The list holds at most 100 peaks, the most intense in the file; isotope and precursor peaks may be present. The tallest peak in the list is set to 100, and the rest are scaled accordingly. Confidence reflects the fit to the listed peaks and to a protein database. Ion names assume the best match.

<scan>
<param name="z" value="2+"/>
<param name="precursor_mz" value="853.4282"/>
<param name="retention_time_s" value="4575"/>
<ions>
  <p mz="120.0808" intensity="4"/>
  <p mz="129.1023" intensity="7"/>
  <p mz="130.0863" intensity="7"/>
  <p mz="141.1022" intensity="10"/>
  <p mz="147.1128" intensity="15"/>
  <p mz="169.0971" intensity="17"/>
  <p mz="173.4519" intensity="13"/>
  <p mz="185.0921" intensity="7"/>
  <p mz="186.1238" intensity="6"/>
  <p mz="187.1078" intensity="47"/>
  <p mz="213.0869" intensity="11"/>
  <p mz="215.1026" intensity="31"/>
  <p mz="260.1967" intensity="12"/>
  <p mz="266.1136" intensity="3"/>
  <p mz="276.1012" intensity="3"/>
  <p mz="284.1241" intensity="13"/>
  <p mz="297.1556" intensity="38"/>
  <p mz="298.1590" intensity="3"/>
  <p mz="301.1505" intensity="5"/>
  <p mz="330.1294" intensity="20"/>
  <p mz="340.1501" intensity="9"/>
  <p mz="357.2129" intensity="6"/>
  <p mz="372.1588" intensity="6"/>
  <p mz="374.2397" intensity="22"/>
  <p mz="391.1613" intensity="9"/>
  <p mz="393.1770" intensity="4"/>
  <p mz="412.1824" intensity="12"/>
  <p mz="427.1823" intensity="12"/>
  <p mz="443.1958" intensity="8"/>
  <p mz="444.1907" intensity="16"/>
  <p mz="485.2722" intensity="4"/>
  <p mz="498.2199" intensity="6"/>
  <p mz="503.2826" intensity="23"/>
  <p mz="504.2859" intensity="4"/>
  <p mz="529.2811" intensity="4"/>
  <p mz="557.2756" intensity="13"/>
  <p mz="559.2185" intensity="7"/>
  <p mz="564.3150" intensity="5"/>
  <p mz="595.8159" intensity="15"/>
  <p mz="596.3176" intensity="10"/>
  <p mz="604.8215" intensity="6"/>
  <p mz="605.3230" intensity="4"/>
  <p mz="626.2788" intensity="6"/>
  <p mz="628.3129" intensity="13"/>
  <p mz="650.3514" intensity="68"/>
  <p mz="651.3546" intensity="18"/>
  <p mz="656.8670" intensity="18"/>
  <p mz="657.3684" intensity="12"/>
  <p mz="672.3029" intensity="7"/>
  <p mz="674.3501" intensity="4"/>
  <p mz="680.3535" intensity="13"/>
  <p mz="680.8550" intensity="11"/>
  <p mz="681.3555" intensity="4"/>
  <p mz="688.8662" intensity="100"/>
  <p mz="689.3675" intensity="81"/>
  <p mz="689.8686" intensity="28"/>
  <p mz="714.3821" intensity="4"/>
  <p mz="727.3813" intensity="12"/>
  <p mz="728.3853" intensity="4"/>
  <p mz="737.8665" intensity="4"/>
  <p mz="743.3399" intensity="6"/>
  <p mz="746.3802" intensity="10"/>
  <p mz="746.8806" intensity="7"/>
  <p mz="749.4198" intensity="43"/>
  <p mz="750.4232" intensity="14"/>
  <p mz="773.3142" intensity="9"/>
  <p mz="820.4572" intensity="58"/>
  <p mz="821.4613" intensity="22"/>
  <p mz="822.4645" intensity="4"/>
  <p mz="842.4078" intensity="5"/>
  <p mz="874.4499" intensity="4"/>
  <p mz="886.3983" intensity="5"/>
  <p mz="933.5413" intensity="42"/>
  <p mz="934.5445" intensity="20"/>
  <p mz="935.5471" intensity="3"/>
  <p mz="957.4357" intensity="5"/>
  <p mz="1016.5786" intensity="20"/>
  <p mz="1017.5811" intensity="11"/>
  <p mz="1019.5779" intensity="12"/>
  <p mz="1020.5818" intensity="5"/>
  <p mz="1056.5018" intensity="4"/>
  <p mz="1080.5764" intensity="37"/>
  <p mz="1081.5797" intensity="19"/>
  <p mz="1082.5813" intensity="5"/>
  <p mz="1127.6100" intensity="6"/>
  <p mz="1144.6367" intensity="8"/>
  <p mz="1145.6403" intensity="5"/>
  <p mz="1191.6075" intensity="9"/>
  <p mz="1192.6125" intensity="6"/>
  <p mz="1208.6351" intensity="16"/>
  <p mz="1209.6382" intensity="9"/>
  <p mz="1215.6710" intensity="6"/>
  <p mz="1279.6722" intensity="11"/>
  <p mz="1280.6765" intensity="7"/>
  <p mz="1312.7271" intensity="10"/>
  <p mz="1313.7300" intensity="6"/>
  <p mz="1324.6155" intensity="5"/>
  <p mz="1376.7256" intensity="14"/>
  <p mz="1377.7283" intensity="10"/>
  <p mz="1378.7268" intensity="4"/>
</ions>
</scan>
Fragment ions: 120.0808 [imm. F] | 129.1023 [y1-18] | 130.0863 [y1-17] | 141.1022 [int. PA-28] | 147.1128 [y1] | 169.0971 [int. PA] | 185.0921 [int. DP-28] | 187.1078 [a2] | 213.0869 [int. DP] | 215.1026 [b2] | 260.1967 [y2] | 276.1012 [int. QM(+15.99)] | 284.1241 [int. DPA] | 297.1556 [int. PAQ] | 298.1590 [int. PAQ 13C] | 330.1294 [b3] | 357.2129 [y3-17] | 374.2397 [y3] | 391.1613 [int. FEN] | 412.1824 [int. DPAQ] | 427.1823 [b4] | 444.1907 [int. PAQM(+15.99)] | 485.2722 [y4-18] | 498.2199 [b5] | 503.2826 [y4] | 504.2859 [y4 13C] | 557.2756 [int. PAQM(+15.99)L] | 595.8159 [y10-18(2+)] | 596.3176 [y10-18(2+) 13C] | 604.8215 [y10(2+)] | 605.3230 [y10(2+) 13C] | 626.2788 [b6] | 628.3129 [int. PAQM(+15.99)LA] | 650.3514 [y5] | 651.3546 [y5 13C] | 656.8670 [y12-64(2+)] | 657.3684 [y12-64(2+) 13C] | 680.3535 [y12-17(2+)] | 680.8550 [y12-17(2+) 13C] | 681.3555 [y12-17(2+) 13C2] | 688.8662 [y12(2+)] | 689.3675 [y12(2+) 13C] | 689.8686 [y12(2+) 13C2] | 714.3821 [y13-64(2+)] | 737.8665 [y13-17(2+)] | 746.3802 [y13(2+)] | 746.8806 [y13(2+) 13C] | 749.4198 [y6] | 750.4232 [y6 13C] | 773.3142 [b7] | 820.4572 [y7] | 821.4613 [y7 13C] | 822.4645 [y7 13C2] | 886.3983 [b8] | 933.5413 [y8] | 934.5445 [y8 13C] | 935.5471 [y8 13C2] | 957.4357 [b9] | 1016.5786 [y9-64] | 1017.5811 [y9-64 13C] | 1056.5018 [b10] | 1080.5764 [y9] | 1081.5797 [y9 13C] | 1082.5813 [y9 13C2] | 1144.6367 [y10-64] | 1145.6403 [y10-64 13C] | 1191.6075 [y10-17] | 1192.6125 [y10-17 13C] | 1208.6351 [y10] | 1209.6382 [y10 13C] | 1215.6710 [y11-64] | 1279.6722 [y11] | 1280.6765 [y11 13C] | 1312.7271 [y12-64] | 1313.7300 [y12-64 13C] | 1376.7256 [y12] | 1377.7283 [y12 13C] | 1378.7268 [y12 13C2]
Putative peptide: DVDPAQM(+15.99)LAVFENLK (0.99)
Mods: oxidation on M7
Elemental formula: C75H120N18O25S
Calculated mass: 1704.8393 Da
Intensity explained: 90%
Cleavages seen: 13 of 14
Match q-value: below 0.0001
Precursor neutral mass: 1704.842 Da
Order taken from the database: D1-V2

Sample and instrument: The study's record names Sulfurospirillum multivorans and Sulfurospirillum cavolei NBRC 109482. For digestion, trypsin was used. Instrument = Orbitrap Fusion; fragmentation = HCD.